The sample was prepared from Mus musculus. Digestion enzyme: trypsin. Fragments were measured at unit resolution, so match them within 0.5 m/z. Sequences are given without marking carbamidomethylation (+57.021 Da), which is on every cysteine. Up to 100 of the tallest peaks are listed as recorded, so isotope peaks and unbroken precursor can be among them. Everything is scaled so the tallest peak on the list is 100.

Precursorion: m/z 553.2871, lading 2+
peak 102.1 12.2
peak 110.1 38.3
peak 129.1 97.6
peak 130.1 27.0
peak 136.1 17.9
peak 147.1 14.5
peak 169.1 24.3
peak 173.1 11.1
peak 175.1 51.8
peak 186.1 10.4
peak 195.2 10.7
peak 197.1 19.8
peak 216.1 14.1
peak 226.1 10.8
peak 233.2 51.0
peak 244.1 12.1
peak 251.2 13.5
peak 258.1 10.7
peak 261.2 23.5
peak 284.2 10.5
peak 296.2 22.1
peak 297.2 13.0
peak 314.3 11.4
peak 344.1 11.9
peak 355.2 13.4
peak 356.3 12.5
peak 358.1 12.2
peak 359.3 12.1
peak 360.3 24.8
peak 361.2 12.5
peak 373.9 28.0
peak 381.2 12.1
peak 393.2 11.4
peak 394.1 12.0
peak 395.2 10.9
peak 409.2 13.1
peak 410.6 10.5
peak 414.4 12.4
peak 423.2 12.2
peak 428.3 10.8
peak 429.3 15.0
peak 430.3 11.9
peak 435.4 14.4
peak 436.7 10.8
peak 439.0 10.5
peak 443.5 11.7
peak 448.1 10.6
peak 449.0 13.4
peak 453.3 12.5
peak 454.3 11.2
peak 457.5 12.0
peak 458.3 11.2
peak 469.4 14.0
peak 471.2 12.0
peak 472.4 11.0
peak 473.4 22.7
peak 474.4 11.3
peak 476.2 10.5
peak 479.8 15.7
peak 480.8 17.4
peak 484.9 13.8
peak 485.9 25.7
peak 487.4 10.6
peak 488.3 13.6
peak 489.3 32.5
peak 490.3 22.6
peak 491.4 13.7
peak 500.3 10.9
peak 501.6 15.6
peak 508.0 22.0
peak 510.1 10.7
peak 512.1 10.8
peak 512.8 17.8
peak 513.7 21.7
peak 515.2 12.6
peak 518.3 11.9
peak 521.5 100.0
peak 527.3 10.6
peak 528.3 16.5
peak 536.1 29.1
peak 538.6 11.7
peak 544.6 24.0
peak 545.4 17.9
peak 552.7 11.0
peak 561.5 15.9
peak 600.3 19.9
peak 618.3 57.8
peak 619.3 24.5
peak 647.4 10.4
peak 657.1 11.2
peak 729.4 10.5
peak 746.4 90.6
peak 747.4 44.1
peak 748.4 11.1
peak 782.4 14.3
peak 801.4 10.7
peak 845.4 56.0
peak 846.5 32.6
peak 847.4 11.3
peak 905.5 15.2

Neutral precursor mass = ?
(m/z − 1.00728) × 2 = 1104.560 Da.

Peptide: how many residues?
9 residues in total.

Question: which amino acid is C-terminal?
R = arginine.

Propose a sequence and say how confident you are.
M[+15.9949]LVKEQGER
Confidence: 0.99

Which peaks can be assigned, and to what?
175.1	y1
233.2	a2
261.2	b2
360.3	b3
488.3	b4
489.3	y4
544.6	precursor-H2O++
600.3	b5-NH3 or y5-H2O
618.3	y5
619.3	y5 isotope
729.4	y6-NH3
746.4	y6
747.4	y6 isotope
845.4	y7
846.5	y7 isotope